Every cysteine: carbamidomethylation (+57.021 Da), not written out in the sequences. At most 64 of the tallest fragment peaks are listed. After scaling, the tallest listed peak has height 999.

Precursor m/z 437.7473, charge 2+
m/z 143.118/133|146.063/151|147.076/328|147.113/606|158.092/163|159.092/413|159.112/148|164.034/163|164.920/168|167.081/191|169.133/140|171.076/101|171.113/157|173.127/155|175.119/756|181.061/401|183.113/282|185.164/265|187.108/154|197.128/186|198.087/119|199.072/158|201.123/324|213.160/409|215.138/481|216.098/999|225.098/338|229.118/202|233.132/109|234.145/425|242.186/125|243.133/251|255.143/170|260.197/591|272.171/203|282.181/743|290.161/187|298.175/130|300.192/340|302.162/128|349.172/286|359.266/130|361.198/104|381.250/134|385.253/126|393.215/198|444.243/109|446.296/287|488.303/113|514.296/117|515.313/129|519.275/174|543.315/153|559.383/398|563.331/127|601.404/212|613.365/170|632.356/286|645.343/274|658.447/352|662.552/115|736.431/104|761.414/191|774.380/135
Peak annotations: 147.113 [y(1)+] | 234.145 [y(2)+] | 349.172 [y(3)+] | 519.275 [y(5)+] | 632.356 [y(6)+] | 761.414 [y(7)+] | 243.133 [b(2)+] | 444.243 [y(4)-H2O+] | 215.138 [a(2)+]
Sequences that fit:
1) IELGLDSK (almost certain)
Elemental formula: C38H67N9O14; Cleavages seen: 6 of 7; Protein: 2-methylcitrate dehydratase, mitochondrial (MMYC01_202071, A0A175WBA4); Protein positions: 529-536; Taxon: Madurella mycetomatis; Cleavage: one end was not made by the enzyme

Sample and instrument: The sample was prepared from Madurella mycetomatis. Recorded for this sample: strain: MM55; material: mycelia; treatment: iron limitation; time: 7 days; medium: iron-deplete yeast nitrogen base with glucose and glutamine, pH 6.5; extract: SDS lysate, FASP tryptic digest. Enzyme: trypsin. Spectra from Q Exactive, fragmentation method HCD.